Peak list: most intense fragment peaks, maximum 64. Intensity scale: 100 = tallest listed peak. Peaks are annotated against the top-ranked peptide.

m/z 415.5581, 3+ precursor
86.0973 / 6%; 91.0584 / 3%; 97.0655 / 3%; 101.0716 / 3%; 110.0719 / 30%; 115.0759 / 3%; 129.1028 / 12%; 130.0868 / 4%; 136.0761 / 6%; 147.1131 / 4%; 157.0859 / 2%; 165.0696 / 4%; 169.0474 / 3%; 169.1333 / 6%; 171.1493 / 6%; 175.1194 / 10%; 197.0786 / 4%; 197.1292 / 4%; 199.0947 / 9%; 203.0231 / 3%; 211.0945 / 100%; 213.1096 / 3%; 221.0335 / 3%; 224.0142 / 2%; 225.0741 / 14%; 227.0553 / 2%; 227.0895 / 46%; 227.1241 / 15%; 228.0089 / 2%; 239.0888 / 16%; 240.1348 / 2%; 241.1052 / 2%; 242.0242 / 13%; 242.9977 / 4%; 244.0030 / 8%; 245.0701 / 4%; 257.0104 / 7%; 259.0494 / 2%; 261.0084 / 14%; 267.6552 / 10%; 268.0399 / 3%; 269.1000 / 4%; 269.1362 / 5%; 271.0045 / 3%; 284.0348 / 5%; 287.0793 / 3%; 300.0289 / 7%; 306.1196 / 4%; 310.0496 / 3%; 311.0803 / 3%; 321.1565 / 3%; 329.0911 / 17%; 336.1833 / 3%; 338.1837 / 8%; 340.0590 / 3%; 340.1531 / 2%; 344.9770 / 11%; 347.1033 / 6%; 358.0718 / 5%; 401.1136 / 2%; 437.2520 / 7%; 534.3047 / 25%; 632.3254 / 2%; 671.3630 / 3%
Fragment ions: 175.1194 is y1, 338.1837 is y2, 437.2520 is y3, 534.3047 is y4, 267.6552 is y4 2+, 671.3630 is y5, 336.1833 is y5 2+, 321.1565 is y2-NH3, 86.0973 is imm(L/I), 101.0716 is imm(Q), 110.0719 is imm(H), 136.0761 is imm(Y)
Proposed sequence: M[+15.9949]QKGIHPVYR
Match confidence: 0.99
Not ruled out: -
Elemental formula: C55H89N17O14S
Calculated mass: 1243.6496 Da
Protein: Large ribosomal subunit protein bL31 (rpmE, A0A0K2G8I7)
Residues: 1-10
Neutral mass: 1243.652 Da

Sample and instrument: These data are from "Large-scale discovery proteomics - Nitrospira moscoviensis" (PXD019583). The material is from Nitrospira moscoviensis. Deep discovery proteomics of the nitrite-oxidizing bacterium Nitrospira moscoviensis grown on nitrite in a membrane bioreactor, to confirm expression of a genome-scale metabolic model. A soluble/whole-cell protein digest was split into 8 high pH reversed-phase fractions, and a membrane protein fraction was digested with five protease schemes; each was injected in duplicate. The peptides come from proteins digested with trypsin. Which instrument? Q Exactive.